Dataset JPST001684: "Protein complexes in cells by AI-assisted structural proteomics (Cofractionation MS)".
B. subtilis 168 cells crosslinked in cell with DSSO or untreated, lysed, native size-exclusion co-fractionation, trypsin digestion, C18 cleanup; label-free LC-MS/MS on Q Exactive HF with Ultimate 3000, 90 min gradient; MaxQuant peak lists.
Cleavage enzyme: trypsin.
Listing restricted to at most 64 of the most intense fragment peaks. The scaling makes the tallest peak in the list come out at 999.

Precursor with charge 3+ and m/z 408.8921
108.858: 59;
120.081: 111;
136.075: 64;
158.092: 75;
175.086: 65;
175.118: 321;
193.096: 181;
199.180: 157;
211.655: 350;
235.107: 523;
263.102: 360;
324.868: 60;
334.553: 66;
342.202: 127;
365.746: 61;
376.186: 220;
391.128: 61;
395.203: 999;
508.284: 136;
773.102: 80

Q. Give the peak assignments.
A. y1 175.12, y3 395.20, y4 508.28, b2 263.10, b3 376.19, y1-17 158.09, a2 235.11, internal LID 342.20, imm. F 120.08, imm. Y 136.08

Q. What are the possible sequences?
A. DFLIDLIGYR (99%)

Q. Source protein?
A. 2-oxoglutarate dehydrogenase E1 component (odhA, P23129), residues 452 to 461.

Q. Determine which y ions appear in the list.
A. y1, y3 and y4.

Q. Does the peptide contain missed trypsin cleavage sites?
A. None.

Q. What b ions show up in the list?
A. b2 and b3.